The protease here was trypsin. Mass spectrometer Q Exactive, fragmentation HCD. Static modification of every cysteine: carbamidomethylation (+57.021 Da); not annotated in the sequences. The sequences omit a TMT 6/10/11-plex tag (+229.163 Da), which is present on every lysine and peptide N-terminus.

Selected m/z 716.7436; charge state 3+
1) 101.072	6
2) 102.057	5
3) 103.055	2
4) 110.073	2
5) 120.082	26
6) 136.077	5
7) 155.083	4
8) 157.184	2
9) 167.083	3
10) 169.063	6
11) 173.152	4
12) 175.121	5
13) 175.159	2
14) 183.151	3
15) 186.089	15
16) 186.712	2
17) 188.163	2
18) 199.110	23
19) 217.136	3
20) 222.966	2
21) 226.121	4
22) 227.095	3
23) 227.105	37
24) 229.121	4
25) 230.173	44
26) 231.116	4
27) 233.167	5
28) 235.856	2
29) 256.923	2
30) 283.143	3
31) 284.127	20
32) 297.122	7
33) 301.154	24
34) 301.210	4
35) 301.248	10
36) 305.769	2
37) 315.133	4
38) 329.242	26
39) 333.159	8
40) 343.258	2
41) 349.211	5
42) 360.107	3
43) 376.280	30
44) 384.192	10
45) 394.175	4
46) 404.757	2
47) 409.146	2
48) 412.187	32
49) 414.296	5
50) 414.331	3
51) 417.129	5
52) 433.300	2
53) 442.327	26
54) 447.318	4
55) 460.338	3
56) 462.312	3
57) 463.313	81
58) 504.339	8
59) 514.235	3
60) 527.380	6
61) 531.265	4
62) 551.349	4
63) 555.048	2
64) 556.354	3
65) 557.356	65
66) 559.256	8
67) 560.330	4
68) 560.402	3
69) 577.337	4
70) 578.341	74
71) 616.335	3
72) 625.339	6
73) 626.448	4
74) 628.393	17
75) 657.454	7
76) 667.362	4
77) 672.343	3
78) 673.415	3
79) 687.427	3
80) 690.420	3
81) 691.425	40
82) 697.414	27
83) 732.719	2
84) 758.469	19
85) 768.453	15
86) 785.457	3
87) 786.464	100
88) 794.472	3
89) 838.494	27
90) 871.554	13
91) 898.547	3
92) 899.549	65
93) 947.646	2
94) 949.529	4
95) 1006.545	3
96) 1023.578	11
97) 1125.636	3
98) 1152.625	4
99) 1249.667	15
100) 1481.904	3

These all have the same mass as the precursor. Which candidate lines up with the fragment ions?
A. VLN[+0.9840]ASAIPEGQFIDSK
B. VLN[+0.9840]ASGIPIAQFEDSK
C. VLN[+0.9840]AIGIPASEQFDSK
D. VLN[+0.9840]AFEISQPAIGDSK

Option A, VLN[+0.9840]ASAIPEGQFIDSK.

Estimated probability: 0.99
Peak identities:
mz,ion
101.072,imm. Q
102.057,imm. E
120.082,imm. F
186.089,int(GQ)
199.110,int(PE-CO)
227.105,int(PE)
229.121,int(LN[+0.9840])
230.173,cleaved tag
284.127,int(PEG)
297.122,int(EGQ-H2O)
301.248,a1
315.133,int(EGQ)
329.242,b1
333.159,int(GQF)
376.280,y1
412.187,int(PEGQ)
414.331,a2
442.327,b2
463.313,y2
557.356,b3
559.256,int(PEGQF)
560.330,y3-H2O
578.341,y3
616.335,y9-H2O 2+
625.339,y9 2+
628.393,b4
672.343,int(PEGQFI)
673.415,y4-H2O
691.425,y4
697.414,b5-H2O
758.469,a6
768.453,b6-H2O
786.464,b6
838.494,y5
871.554,a7
899.549,b7
949.529,y6-NH3
1006.545,y7-NH3
1023.578,y7
1125.636,b9
1152.625,y8
1249.667,y9